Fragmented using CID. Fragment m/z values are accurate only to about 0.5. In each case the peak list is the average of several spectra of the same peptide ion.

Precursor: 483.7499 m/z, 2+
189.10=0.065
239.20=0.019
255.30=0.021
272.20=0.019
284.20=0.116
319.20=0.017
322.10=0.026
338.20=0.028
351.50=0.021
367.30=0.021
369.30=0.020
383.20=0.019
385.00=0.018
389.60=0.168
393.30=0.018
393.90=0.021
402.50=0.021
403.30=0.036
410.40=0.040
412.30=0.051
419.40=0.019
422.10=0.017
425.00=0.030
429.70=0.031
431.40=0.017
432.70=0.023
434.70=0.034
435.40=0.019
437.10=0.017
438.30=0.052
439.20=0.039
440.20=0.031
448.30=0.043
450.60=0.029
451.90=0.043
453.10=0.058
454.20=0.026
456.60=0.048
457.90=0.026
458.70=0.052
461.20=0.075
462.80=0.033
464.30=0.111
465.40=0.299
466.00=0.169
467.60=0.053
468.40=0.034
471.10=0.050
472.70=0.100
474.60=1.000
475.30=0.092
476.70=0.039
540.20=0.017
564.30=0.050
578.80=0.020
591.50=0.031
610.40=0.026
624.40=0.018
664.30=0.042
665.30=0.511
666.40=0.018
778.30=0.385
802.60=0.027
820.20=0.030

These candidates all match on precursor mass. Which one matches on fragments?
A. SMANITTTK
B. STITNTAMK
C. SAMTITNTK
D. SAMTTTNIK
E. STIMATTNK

Pick B, STITNTAMK. Count of matched b and y ions: 3 for A, 9 for B, 3 for C, 3 for D and 7 for E.

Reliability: almost certain, 99%
Peak assignments: 474.60 (precursor-H2O++), 665.30 (y6), 778.30 (y7), 389.60 (y7++), 284.20 (b3-H2O), 189.10 (b2), 564.30 (y5), 403.30 (b4), 666.40 (y6 isotope)